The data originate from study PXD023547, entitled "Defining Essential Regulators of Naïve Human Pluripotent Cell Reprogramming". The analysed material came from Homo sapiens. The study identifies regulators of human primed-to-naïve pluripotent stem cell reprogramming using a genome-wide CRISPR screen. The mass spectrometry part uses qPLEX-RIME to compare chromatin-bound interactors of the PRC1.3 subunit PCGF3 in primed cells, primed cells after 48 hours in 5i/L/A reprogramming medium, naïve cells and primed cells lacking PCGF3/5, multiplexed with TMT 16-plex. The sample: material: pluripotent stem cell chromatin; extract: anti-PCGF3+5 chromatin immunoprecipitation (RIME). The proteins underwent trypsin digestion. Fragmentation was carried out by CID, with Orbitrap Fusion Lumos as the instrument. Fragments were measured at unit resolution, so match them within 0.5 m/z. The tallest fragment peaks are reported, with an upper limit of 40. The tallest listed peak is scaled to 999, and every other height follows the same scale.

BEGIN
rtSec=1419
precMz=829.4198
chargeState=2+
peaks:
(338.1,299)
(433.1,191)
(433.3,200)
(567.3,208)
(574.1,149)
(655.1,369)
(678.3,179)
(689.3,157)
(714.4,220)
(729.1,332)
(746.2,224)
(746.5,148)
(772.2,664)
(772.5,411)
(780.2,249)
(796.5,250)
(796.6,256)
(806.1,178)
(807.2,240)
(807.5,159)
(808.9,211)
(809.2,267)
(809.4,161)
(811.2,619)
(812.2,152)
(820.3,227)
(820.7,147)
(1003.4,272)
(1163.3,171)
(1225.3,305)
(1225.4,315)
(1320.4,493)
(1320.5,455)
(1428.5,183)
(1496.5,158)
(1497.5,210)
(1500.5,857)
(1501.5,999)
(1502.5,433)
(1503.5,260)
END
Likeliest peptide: (tmtpro)-QAK(glut)QESTEYR, very low, 30%
Fragment matches: 338.1 is y2; 433.3 is b1; 655.1 is y5; 746.2 is b3; 820.3 is p-H2O 2+; 1003.4 is b5; 1225.4 is y9; 1320.4 is b8